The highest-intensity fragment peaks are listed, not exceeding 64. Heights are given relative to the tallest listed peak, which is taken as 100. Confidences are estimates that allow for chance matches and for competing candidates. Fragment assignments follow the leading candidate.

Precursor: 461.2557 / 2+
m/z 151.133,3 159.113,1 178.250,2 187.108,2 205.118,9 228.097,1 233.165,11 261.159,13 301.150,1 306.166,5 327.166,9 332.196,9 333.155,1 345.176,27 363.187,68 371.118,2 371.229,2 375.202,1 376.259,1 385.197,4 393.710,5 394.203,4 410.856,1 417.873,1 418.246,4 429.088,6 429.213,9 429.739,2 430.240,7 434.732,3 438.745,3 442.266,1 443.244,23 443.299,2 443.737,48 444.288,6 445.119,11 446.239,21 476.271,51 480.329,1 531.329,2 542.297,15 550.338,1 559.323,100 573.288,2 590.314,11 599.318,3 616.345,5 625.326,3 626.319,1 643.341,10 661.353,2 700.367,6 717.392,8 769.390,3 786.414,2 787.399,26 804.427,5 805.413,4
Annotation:
* 205.118 = y2 +SV
* 306.166 = y3 +T
* 363.187 = y4 +G
* 476.271 = y5 +I
* 590.314 = y6 +N
* 661.353 = y7 +A
* 261.159 = b2 +FL
* 332.196 = b3 +A
* 446.239 = b4 +N
* 559.323 = b5 +I
* 616.345 = b6 +G
* 717.392 = b7 +T
* 804.427 = b8 +S
* 187.108 = y2-18
* 345.176 = y4-18
* 573.288 = y6-17
* 643.341 = y7-18
* 429.213 = b4-17
* 542.297 = b5-17
* 599.318 = b6-17
* 700.367 = b7-17
* 786.414 = b8-18
* 787.399 = b8-17
* 233.165 = a2
* 418.246 = a4
* 531.329 = a5
Shortlist:
- FLANIGTSV (prob. 99%)
Mods: none
Molecular formula: C42H68N10O13
Calculated mass: 920.4967 Da
Precursor mass error: +0.1 ppm
Matched intensity: 72%
Taxon: Homo sapiens
Neutral mass: 920.497 Da
Order not fixed by the main ion series: F1-L2

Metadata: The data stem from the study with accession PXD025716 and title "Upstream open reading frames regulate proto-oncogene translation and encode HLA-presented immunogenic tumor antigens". The sample was taken from Homo sapiens. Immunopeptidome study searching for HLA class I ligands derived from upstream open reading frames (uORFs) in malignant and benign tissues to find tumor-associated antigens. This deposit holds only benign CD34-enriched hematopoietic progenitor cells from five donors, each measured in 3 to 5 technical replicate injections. The samples were not digested with a protease. For these spectra the fragmentation method was CID.